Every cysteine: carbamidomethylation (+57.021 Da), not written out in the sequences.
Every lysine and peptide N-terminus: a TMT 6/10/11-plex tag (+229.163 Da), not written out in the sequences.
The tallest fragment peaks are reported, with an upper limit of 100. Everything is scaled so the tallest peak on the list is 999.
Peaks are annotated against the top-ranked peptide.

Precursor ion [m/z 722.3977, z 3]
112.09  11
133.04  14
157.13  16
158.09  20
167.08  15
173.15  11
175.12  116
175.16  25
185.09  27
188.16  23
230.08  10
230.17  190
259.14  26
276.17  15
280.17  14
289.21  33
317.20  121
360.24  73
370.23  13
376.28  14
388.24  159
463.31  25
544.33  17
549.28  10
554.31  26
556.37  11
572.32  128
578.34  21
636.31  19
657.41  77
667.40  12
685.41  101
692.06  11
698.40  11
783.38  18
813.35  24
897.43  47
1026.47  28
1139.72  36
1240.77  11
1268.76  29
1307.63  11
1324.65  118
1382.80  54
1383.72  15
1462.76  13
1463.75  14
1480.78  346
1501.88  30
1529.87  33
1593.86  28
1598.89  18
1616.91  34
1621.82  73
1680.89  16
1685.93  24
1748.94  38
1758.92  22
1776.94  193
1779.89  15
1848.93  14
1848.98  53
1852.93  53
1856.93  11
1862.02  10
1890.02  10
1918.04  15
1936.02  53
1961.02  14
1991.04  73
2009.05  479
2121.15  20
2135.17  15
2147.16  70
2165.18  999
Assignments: Imm-R-NH3 = 112.09 | Imm-C(cam) = 133.04 | y1-NH3 = 158.09 | int. PS-H2O = 167.08 | y1 = 175.12 | int. PS = 185.09 | tag ion = 230.17 | y2-NH3 = 259.14 | y2 = 276.17 | a1 = 289.21 | b1 = 317.20 | a2 = 360.24 | b2-H2O = 370.23 | b2 = 388.24 | a4 = 544.33 | y4 = 549.28 | b4-H2O = 554.31 | b4 = 572.32 | y5 = 636.31 | a5 = 657.41 | b5-H2O = 667.40 | b5 = 685.41 | int. PKEN = 698.40 | y6 = 783.38 | y7 = 897.43 | y8 = 1026.47 | b7 = 1139.72 | a8 = 1240.77 | b8 = 1268.76 | b9 = 1382.80 | y9 = 1383.72 | y10-H2O = 1462.76 | y10-NH3 = 1463.75 | y10 = 1480.78 | a10 = 1501.88 | b10 = 1529.87 | y11 = 1593.86 | b11-H2O = 1598.89 | b11 = 1616.91 | y12 = 1680.89 | a12 = 1748.94 | b12-H2O = 1758.92 | b12 = 1776.94 | y14 = 1848.98 | a13 = 1862.02 | b13 = 1890.02 | parent = 2165.18
First choice: SAPSIPKENFSCLTR - 99%
PTMs: only the fixed ones | Formula: C89[13C]8H159N23[15N]2O28S | Share of listed intensity explained: 73% | Bonds covered: 14 of 14 | Protein match: Malate dehydrogenase, cytoplasmic (MDH1, P40925) | Residues: 143-157 | Order taken from the database: none

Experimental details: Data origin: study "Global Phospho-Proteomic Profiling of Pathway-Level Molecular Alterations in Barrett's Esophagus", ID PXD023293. Source organism: Homo sapiens. The sample: material: esophageal biopsy; multiplexed: Barrett's esophagus, paired adjacent normal and non-Barrett's control biopsies. The digestion used trypsin. The peptides were measured on Q Exactive HF-X. The peak lists were processed by MaxQuant, which moves fragments of known charge to their 1+ m/z.